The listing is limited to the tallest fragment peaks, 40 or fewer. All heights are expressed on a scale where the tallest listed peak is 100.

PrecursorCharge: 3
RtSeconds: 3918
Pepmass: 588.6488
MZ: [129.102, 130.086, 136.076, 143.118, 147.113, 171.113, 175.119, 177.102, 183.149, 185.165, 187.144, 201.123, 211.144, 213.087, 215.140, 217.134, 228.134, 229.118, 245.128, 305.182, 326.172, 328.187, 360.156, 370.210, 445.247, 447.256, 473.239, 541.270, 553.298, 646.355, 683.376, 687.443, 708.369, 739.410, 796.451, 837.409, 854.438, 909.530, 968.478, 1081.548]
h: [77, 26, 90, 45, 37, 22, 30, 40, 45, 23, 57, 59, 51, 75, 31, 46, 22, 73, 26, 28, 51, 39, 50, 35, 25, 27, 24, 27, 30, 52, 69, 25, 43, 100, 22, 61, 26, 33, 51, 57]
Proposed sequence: FPDLPLINDPSHITGK
Certainty: 99%
Could also be: none close
Modified residues: none; Elemental formula: C81H126N20O24; Share of listed intensity explained: 70%; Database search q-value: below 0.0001
Peak assignments: 129.102 [y(1)-H2O] | 130.086 [y(1)-NH3] | 147.113 [y(1)] | 183.149 [LP-CO internal] | 187.144 [IT-CO internal] | 201.123 [y(4)-NH3²⁺] | 211.144 [LP internal] | 213.087 [PD internal] | 215.140 [IT internal] | 217.134 [a(2)] | 228.134 [IN internal] | 229.118 [DL internal] | 245.128 [b(2)] | 305.182 [y(3)] | 326.172 [PDL internal] | 360.156 [b(3)] | 370.210 [y(7)²⁺] | 445.247 [a(4)] | 473.239 [b(4)] | 553.298 [PLIND internal] | 646.355 [y(12)²⁺] | 683.376 [b(6)] | 739.410 [y(7)] | 837.409 [y(8)-NH3] | 854.438 [y(8)] | 968.478 [y(9)]

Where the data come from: In terms of species, the sample is from Maribacter sp. MAR_2009_72. Experimental condition: strain: MAR_2009_72 (DSM 29384); material: cells; medium: HaHa_100V with 0.3 g/L casamino acids; treatment: galactose; dose: 2 g/L; time: harvest at OD600 0.25. The digesting enzyme was trypsin. How were the spectra acquired? On Q Exactive HF, using HCD.